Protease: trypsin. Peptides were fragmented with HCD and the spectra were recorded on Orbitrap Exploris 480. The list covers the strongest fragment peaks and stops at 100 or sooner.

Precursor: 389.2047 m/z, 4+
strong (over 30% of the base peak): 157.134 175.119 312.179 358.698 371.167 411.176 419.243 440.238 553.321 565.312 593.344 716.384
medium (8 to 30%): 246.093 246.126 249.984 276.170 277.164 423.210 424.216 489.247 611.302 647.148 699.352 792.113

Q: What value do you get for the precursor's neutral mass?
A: Multiplying (m/z − 1.00728) by 4 gives a neutral mass of 1552.790 Da.

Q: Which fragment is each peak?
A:
175.119,y1 +R
312.179,y2 +H
440.238,y3 +Q
553.321,y4 +L
277.164,y4(2+)
716.384,y5 +Y
358.698,y5(2+)
411.176,b3 +SWH
611.302,b5 +LS
423.210,y3-NH3
699.352,y5-NH3
246.126,a2

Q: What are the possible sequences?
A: SWHLSQVYLQHR
Confidence: confident, 99%
Alternatives: nothing close